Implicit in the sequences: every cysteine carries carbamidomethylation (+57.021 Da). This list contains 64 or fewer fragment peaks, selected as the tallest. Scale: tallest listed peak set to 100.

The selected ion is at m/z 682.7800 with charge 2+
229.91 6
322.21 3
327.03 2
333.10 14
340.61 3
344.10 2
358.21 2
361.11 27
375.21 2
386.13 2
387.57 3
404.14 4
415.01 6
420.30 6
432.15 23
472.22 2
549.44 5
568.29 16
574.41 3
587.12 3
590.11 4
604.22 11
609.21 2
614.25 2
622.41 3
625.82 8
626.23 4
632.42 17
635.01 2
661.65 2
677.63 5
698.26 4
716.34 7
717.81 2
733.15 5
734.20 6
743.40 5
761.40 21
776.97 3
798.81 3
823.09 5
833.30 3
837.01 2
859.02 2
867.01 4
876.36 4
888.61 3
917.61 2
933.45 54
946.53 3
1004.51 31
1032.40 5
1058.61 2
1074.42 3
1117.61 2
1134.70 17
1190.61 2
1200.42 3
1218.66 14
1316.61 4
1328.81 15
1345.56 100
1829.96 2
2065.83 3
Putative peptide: NDMAGDEPDSWK (99%)
Calculated mass: 1363.5350 Da
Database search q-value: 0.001
Taxon: Desulfonema magnum
Measured neutral mass: 1363.545 Da
Residues the ladder does not order: P8-D9
Annotated peaks:
* 933.45 = y8
* 1004.51 = y9
* 361.11 = b3
* 432.15 = b4
* 761.40 = y6
* 632.42 = y5
* 568.29 = y10²⁺
* 333.10 = a3 or y2
* 1218.66 = b11
* 604.22 = b6
* 625.82 = y11²⁺
* 716.34 = b7-NH3
* 420.30 = y3
* 743.40 = y6-H2O
* 1032.40 = b10
* 733.15 = b7
* 876.36 = y7
* 404.14 = a4
* 587.12 = b6-NH3
* 1200.42 = b11-H2O
* 472.22 = b5-NH3
* 1117.61 = y10-H2O
* 614.25 = y5-H2O
* 344.10 = b3-NH3

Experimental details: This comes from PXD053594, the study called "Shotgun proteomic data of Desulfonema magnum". Source organism: Desulfonema magnum str. Montpellier. Sample details: material: cells; medium: propionate; extract: whole-cell lysate, in-solution tryptic digest (shotgun). The protease used was trypsin. The measurements were made on Bruker Daltonics amaZon series. The fragment scans are low resolution (about ±0.5 m/z).